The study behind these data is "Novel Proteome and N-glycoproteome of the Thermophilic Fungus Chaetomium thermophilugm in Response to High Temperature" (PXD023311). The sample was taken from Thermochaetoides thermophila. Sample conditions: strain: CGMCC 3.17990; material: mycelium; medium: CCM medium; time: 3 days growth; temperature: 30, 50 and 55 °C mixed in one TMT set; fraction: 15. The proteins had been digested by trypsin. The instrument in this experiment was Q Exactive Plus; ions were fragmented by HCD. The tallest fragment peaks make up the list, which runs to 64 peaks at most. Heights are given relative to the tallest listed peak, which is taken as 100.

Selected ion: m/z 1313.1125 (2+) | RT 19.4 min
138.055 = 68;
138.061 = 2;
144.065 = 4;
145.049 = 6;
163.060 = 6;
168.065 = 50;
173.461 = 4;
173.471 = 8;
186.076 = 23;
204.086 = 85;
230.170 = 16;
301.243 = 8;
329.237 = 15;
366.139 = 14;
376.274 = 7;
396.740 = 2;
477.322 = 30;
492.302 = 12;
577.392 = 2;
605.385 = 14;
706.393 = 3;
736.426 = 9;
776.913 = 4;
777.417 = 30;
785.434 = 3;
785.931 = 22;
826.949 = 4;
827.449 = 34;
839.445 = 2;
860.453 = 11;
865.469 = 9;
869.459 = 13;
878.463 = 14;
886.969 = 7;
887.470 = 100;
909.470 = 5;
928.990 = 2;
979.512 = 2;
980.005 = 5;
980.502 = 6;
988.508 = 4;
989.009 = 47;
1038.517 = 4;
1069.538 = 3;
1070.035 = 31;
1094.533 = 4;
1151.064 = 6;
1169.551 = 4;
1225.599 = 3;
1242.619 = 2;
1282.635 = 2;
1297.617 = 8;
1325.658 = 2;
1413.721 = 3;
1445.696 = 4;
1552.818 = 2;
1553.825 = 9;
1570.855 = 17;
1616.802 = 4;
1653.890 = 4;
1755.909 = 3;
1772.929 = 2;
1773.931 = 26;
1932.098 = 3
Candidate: (tmt)-VYLMEN(HexNAc2Hex4)DTK(tmt)
Match confidence: 0.90
Calculated mass: 2624.2179 Da; Mass error: -2.8 ppm; Explained intensity: 74%; Residues whose order the peaks leave open: none
Explained peaks: 138.06 = HexNAc fragment, 144.07 = HexNAc fragment, 168.07 = HexNAc-2H2O, 186.08 = HexNAc-H2O, 204.09 = HexNAc, 230.17 = intact tag, 301.24 = a_1, 329.24 = b_1, 366.14 = HexHexNAc, 376.27 = y_1, 477.32 = y_2, 492.30 = b_2, 577.39 = a_3, 605.39 = b_3, 706.39 = y_4, 736.43 = b_4, 785.93 = Y0(2+), 865.47 = b_5, 887.47 = Y1(2+), 979.51 = b_6, 989.01 = Y2(2+), 1070.04 = Y3(2+), 1094.53 = b_7, 1151.06 = Y4(2+), 1225.60 = y_8-17, 1242.62 = y_8, 1570.86 = Y0, 1773.93 = Y1